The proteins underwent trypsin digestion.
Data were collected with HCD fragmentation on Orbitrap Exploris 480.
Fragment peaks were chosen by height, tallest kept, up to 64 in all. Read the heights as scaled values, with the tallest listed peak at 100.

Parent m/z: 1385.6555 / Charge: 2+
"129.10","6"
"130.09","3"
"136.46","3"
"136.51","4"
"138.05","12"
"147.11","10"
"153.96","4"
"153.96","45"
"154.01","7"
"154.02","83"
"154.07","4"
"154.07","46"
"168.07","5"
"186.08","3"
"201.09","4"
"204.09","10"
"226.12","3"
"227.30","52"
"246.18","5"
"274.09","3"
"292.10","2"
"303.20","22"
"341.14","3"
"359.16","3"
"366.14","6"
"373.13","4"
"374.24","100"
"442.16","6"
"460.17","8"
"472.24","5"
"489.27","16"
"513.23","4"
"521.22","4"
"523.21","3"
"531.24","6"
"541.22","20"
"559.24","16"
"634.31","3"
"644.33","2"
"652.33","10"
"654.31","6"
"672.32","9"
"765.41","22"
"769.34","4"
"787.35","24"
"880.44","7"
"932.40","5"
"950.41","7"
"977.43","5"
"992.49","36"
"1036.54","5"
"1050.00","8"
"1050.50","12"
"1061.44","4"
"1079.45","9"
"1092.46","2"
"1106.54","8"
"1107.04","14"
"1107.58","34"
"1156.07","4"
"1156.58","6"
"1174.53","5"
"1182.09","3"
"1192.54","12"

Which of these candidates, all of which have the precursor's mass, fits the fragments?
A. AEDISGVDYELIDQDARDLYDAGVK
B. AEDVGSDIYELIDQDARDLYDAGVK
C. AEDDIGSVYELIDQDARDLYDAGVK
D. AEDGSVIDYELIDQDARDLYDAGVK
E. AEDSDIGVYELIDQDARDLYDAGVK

Result: D, AEDGSVIDYELIDQDARDLYDAGVK.

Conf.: 0.99
Labelled peaks:
mz,ion
374.24,y4
992.49,y17^2
1107.58,y10
787.35,b8
765.41,y7
303.20,y3
541.22,b6-H2O
489.27,y5
559.24,b6
1107.04,y19^2 M+1
1192.54,b11
1050.50,y18^2 M+1
147.11,y1
652.33,y6
1079.45,b10
672.32,b7
1106.54,y19^2
1050.00,y18^2
460.17,b5
880.44,y8
950.41,b9
1156.58,y20^2 M+1
654.31,b7-H2O
531.24,a6
442.16,b5-H2O
129.10,y1-H2O
1174.53,b11-H2O
1036.54,y9
472.24,y5-NH3
932.40,b9-H2O
246.18,y2
1061.44,b10-H2O
1156.07,y20^2
769.34,b8-H2O
521.22,int IDYE
373.13,b4
201.09,b2
130.09,y1-NH3
359.16,int DGSV
644.33,a7